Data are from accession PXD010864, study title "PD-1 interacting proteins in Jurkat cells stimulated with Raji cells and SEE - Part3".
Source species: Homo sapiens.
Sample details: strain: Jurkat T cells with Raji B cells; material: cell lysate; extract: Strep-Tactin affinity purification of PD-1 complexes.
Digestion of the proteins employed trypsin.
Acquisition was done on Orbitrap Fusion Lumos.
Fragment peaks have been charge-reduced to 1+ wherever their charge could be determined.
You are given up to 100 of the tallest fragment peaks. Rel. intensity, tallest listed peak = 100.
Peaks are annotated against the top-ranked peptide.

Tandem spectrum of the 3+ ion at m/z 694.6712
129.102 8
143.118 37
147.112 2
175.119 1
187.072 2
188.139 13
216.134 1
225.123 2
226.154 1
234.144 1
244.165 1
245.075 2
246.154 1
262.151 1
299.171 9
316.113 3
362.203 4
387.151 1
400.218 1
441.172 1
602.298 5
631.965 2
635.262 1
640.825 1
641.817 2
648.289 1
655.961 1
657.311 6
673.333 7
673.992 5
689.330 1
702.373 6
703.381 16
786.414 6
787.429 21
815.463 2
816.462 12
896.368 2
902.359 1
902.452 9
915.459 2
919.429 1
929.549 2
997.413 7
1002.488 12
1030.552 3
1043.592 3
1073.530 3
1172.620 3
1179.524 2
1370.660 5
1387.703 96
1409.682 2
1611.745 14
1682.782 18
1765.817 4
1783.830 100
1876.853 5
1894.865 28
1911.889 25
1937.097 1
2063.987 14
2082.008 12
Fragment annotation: 147.112 is y1, 234.144 is y2, 362.203 is y3, 787.429 is y7, 902.452 is y8, 1030.552 is y9, 640.825 is y11++, 1409.682 is y12, 1611.745 is y14, 1682.782 is y15, 1783.830 is y16, 1911.889 is y17, 299.171 is b2, 400.218 is b3, 648.289 is b11++, 129.102 is y1-H2O, 216.134 is y2-H2O, 1765.817 is y16-H2O, 1894.865 is y17-NH3, 143.118 is a1, 245.075 is DE internal
Assignment: (+57.02)-LQTASDESYKDPTNIQSK
Conf.: probable
PTMs: carbamidomethylation on the N-terminus
Intensity explained: 52%
Backbone bonds with an ion: 12 of 17
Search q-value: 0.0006